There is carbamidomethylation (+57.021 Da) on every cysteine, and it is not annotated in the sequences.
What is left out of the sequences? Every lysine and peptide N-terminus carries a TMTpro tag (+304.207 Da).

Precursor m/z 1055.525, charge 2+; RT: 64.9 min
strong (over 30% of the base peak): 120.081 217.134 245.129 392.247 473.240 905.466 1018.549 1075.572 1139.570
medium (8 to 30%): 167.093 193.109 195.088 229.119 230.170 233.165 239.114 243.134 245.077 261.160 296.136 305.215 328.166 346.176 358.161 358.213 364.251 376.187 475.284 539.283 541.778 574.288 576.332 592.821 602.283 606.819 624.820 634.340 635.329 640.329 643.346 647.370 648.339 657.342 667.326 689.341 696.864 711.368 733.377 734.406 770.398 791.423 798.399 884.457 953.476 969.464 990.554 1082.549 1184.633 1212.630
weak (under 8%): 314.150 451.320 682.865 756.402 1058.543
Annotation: 733.377 = y6, 392.247 = b1 +S, 539.283 = b2 +M(+15.99), 640.329 = b3 +T, 711.368 = b4 +A, 798.399 = b5 +S, 969.464 = b7 +GN, 1082.549 = b8 +L, 1139.570 = b9 +G, 689.341 = b11(2+) +HT, 243.134 = y2-H2O, 358.161 = y3-H2O, 953.476 = y8-H2O, 475.284 = b2-CH4SO, 576.332 = b3-CH4SO, 647.370 = b4-CH4SO, 734.406 = b5-CH4SO, 791.423 = b6-CH4SO, 905.466 = b7-CH4SO, 1018.549 = b8-CH4SO, 1075.572 = b9-CH4SO, 1212.630 = b10-CH4SO, 364.251 = a1, 296.136 = int GHT, 328.166 = int TPF-H2O, 346.176 = int TPF, 358.213 = int PFL, 376.187 = int FLD, 473.240 = int PFLD, 602.283 = int PFLDE, 120.081 = immonium F, 305.215 = whole tag
Possible sequences:
1. SM(+15.99)TASGNLGHTPFLDEL | secure
Modified residues: oxidation on M2
Chemical formula: C85[13C]7H145N21[15N]2O31S
Theoretical neutral mass: 2109.0373 Da
Explained intensity: 57%
Cleavages seen: 9 of 16
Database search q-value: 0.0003
Protein match: Cytochrome b-c1 complex subunit 2, mitochondrial (Uqcrc2, P32551)
Location: 436-452
Species: Rattus norvegicus

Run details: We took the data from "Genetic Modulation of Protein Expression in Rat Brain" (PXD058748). Origin (species): Rattus norvegicus. Sample details: material: whole brain. The peptides result from digestion with trypsin. Mass spectrometer Orbitrap Fusion, fragmentation HCD.